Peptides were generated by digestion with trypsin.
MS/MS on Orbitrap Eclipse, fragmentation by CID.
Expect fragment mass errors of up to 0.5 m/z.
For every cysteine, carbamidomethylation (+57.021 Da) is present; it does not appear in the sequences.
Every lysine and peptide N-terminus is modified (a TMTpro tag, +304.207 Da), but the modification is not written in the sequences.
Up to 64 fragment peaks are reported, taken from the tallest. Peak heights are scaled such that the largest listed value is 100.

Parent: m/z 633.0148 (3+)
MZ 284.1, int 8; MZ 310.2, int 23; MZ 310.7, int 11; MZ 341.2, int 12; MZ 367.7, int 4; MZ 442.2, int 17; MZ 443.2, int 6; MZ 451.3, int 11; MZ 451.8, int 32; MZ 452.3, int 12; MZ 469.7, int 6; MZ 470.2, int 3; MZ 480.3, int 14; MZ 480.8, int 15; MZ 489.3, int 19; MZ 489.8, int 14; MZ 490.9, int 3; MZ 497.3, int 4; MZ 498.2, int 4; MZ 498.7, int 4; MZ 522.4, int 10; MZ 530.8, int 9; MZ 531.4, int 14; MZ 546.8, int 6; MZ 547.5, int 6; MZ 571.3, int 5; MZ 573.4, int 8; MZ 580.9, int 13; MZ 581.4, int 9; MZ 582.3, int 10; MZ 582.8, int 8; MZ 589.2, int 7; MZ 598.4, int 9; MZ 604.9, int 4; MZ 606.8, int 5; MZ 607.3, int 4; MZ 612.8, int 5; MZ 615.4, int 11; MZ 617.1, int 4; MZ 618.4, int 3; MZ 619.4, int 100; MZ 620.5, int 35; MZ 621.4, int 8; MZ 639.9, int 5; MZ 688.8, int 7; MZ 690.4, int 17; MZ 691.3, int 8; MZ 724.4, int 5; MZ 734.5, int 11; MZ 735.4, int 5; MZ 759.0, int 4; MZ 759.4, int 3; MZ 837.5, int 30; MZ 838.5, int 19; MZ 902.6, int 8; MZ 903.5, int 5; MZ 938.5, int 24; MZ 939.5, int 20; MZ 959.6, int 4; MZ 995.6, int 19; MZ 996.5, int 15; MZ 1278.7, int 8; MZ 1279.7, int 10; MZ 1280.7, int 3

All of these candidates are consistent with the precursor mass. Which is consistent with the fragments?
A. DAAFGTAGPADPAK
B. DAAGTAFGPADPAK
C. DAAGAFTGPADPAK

C (DAAGAFTGPADPAK). Totals of matched b and y ions: 14 for A, 16 for B and 18 for C.

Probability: 99%
Ions assigned: y(1) = 451.3, y(2) = 522.4, y(3) = 619.4, y(4) = 734.5, y(4)++ = 367.7, y(6) = 902.6, y(6)++ = 451.8, y(7) = 959.6, y(7)++ = 480.3, y(8)++ = 530.8, b(5) = 690.4, b(6) = 837.5, b(7) = 938.5, b(7)++ = 469.7, b(8) = 995.6, b(9)++ = 546.8, b(10)++ = 582.3, b(8)-H2O++ = 489.3, b(10)-H2O++ = 573.4, y(3)++ or b(4)++ = 310.2, b(11) or y(10) = 1278.7, y(3) isotope = 620.5, b(5) isotope = 691.3, y(4) isotope = 735.4, b(6) isotope = 838.5, y(6) isotope = 903.5, b(8) isotope = 996.5